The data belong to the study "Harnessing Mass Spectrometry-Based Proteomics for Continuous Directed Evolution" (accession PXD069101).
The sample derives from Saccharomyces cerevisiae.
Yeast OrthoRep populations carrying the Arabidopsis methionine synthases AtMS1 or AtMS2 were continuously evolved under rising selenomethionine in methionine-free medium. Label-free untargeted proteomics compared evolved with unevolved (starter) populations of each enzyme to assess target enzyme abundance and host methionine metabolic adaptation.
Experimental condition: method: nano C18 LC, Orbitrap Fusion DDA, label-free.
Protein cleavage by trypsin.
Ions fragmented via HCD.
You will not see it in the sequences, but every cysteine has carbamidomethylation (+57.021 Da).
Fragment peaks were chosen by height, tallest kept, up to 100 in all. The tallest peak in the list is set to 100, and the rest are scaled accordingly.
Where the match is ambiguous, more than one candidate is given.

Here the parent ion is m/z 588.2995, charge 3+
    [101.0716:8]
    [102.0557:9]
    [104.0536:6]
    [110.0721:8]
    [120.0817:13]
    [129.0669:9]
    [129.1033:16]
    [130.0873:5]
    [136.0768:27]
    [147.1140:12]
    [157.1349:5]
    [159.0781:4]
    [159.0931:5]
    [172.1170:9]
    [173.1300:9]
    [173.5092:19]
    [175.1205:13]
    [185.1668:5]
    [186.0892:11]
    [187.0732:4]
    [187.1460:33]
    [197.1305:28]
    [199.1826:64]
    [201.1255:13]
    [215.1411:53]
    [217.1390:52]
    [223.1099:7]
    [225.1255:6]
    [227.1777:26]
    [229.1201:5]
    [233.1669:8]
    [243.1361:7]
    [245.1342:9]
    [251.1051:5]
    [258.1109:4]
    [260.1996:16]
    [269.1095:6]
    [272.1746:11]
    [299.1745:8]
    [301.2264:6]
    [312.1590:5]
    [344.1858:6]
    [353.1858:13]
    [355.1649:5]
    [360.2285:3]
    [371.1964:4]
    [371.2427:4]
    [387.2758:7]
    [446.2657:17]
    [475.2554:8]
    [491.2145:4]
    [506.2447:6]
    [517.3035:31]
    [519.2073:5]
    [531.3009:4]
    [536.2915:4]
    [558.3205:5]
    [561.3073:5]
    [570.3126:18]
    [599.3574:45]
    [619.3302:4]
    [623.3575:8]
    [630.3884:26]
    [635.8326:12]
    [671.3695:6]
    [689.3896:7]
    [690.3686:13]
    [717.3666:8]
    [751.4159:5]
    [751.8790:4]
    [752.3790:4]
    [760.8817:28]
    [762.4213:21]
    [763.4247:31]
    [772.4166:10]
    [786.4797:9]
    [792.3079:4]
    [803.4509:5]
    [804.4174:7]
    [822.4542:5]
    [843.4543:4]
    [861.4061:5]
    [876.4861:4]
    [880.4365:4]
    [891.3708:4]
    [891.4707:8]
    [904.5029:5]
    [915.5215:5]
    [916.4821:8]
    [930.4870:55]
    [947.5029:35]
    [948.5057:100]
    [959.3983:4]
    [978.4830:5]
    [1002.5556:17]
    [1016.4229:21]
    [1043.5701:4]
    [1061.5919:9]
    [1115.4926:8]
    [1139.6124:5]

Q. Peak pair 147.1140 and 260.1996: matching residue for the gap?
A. For a gap of 113.0856, the match is leucine or isoleucine (L/I), with residue mass 113.0841.

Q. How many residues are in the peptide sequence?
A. The peptide has 16 residues.

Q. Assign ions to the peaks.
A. y1 at 147.1140, y2 at 260.1996, y4 at 446.2657, y5 at 517.3035, y6 at 630.3884, y8 at 786.4797, y9 at 915.5215, y10 at 1002.5556, y11 at 1139.6124, y11++ at 570.3126, y12++ at 635.8326, y13++ at 717.3666, y14++ at 760.8817, b2 at 243.1361, y1-H2O at 129.1033, y1-NH3 at 130.0873, y11-H2O++ at 561.3073, y14-H2O++ at 751.8790, b2-H2O at 225.1255, b3-H2O at 312.1590, b8-H2O at 959.3983, b9-H2O at 1016.4229, b10-H2O at 1115.4926, a1 at 102.0557, a2 at 215.1411, int. AGE at 258.1109, int. LAGE at 371.1964, int. SYMH at 519.2073, immonium M at 104.0536, immonium H at 110.0721, immonium Y at 136.0768, y14-H2O++ isotope at 752.3790

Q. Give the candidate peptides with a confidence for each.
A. EISYMHSEGVLAGELK (99%)

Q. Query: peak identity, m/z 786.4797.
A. Peak m/z 786.4797 -> y8: the last 8 residues (GVLAGELK), charge 1+.

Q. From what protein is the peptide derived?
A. Glutamine--fructose-6-phosphate aminotransferase [isomerizing] (GFA1, P14742), residues 593 to 608.

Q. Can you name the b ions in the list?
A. b2.

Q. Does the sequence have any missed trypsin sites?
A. No missed sites.